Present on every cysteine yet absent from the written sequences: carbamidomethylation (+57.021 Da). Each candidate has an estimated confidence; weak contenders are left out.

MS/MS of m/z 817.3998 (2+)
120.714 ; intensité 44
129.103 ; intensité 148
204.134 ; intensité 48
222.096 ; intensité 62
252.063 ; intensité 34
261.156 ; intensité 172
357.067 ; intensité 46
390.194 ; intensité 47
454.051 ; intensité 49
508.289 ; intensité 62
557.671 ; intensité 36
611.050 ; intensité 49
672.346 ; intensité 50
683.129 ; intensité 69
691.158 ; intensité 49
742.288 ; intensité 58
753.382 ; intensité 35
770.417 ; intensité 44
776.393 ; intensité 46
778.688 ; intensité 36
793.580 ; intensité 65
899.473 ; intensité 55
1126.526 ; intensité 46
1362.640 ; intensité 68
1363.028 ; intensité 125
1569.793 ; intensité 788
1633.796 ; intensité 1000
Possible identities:
1. KLEHYVQQM[Oxidation]AEGGK: 0.90
Calculated monoisotopic mass: 1632.7930 Da; Precursor mass error: -4.9 ppm; Share of listed intensity explained: 48%; Protein: Fatty acid synthase subunit alpha (SMACR_00841, A0A8S8ZM27); Protein's organism: Sordaria macrospora; Precursor neutral mass: 1632.785 Da
Fragment matches: {"204.134": "y2+", "261.156": "y3+", "390.194": "y4+", "1126.526": "y10+", "508.289": "b4+", "770.417": "b6+", "129.103": "y1-H2O+", "753.382": "b6-NH3+", "1633.796": "p+"}

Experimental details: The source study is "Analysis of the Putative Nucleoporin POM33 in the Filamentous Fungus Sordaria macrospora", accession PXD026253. This one is from Sordaria macrospora. The study asks which proteins interact with the putative nucleoporin POM33 in Sordaria macrospora, and whether it anchors the STRIPAK complex. TagRFP-T pulldowns from a POM33-TagRFP-T complemented deletion strain were compared with a free TagRFP-T control strain, with three biological replicates in two independent experiments, followed by label-free quantification. Experimental condition: material: mycelium; medium: biomalt maize medium (BMM), liquid; time: 3 days growth; extract: anti-TagRFP-T pulldown, in-gel tryptic digest. Protease: trypsin. MS instrument: Q Exactive HF. Processing: isotope clusters collapsed and converted to charge 1; other peaks left as measured.